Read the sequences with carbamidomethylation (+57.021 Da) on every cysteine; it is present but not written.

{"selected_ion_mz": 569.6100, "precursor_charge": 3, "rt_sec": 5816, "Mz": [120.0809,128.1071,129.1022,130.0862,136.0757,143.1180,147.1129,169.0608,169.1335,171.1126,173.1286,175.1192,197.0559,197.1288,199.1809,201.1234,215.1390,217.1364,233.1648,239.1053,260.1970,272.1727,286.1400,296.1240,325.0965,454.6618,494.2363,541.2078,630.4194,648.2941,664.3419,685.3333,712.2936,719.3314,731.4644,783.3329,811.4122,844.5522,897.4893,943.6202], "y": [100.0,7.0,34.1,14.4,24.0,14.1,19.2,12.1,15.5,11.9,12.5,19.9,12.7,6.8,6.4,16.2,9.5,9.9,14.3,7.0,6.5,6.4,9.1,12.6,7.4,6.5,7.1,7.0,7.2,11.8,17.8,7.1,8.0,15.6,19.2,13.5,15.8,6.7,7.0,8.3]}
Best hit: HENILGFIASDM(ox)TSR (highly likely)
PTMs: oxidation on M12
Formula: C72H115N21O25S
Monoisotopic mass: 1705.8094 Da
Matched intensity: 38%
Backbone bonds with an ion: 6 of 14
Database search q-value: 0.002
Protein: Activin receptor type-1 (ACVR1, Q04771)
Location: 259-273
Organism: Homo sapiens
Neutral mass: 1705.808 Da
Stretches of unproven order: H1-I4, L5-G6, S10-S14
Fragment annotation: 175.12 [y1]; 712.29 [y6]; 783.33 [y7]; 494.24 [b4]; 664.34 [b6]; 811.41 [b7]; 648.29 [y6-CH4SO]; 719.33 [y7-CH4SO]; 239.11 [b4-NH3^2]; 120.08 [imm. F]

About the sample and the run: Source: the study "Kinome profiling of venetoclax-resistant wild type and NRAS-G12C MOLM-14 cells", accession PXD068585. The sample material stems from Homo sapiens. Sample conditions: strain: MOLM-14; material: cells; genotype: NRAS G12C; extract: multiplexed kinase inhibitor bead enrichment. enzyme=trypsin. Acquired on Q Exactive HF with HCD.